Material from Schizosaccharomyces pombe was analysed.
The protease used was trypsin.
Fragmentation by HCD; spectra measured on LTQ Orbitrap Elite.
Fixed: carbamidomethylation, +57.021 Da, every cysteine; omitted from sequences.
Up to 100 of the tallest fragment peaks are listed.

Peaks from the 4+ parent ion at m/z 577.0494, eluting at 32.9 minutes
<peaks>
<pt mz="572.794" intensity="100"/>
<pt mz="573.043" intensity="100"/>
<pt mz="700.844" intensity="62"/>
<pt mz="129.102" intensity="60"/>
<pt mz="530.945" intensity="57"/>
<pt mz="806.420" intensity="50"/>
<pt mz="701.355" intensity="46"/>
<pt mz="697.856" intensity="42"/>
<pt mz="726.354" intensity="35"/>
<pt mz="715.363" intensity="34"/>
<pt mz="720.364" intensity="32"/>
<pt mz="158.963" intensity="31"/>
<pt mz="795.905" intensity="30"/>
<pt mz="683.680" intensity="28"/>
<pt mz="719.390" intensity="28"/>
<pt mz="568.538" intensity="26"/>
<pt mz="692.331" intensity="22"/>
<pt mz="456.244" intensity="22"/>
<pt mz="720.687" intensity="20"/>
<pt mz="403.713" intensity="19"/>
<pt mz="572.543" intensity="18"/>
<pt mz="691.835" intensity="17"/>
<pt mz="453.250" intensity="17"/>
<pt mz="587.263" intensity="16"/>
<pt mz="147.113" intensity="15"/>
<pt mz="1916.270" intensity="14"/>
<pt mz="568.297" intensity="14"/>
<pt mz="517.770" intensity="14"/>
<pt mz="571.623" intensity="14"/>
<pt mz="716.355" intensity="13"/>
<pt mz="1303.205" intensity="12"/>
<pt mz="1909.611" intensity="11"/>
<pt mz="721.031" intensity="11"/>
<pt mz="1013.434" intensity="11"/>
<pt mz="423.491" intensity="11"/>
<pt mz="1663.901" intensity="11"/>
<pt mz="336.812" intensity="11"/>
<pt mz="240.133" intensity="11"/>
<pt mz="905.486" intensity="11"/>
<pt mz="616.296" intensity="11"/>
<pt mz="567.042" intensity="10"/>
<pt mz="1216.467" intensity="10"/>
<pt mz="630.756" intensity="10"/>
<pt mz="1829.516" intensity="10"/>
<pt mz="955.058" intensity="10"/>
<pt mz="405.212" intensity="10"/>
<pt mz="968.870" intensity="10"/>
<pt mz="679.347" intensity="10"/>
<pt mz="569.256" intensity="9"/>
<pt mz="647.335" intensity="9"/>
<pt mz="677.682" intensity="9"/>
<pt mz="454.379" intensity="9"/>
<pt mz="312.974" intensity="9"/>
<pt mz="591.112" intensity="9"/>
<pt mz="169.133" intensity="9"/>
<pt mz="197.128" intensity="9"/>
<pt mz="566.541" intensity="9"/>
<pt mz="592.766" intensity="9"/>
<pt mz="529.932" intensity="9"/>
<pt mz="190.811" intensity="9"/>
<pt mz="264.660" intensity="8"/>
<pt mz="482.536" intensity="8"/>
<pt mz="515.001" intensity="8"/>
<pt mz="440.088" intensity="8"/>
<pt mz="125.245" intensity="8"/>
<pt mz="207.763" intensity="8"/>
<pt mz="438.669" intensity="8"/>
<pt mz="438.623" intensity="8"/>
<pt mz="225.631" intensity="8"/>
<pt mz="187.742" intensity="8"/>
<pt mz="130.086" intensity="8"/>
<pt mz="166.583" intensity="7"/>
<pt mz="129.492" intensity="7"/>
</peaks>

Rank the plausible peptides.
KEEAEKPVTSATEVSSEKVEK, very strong, 99%

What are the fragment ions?
129.10 = y1-18 | 130.09 = y1-17 | 147.11 = y1 | 169.13 = internal PV-28 | 197.13 = internal PV | 240.13 = b2-18 | 403.71 = y7(2+) | 453.25 = y8(2+) | 456.24 = b8(2+) | 517.77 = y9(2+) | 530.95 = y15(3+) | 568.30 = y10(2+) | 569.26 = b5-18 | 572.54 = prec-18(4+) | 572.79 = prec-17(4+) | 573.04 = prec-17(4+) iso1 | 587.26 = b5 | 647.34 = y12(2+) | 691.84 = b13-18(2+) | 692.33 = b13-17(2+) | 697.86 = y13(2+) | 700.84 = b13(2+) | 715.36 = b6 | 719.39 = y6 | 720.36 = b20(3+) | 726.35 = y20(3+) | 795.91 = y15(2+) | 806.42 = y7 | 905.49 = y8

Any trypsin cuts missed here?
Yes, 2; the enzyme did not cut after K1 and K18.

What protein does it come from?
Ataxin-2 homolog (ath1, Q9USW1), residues 366 to 386.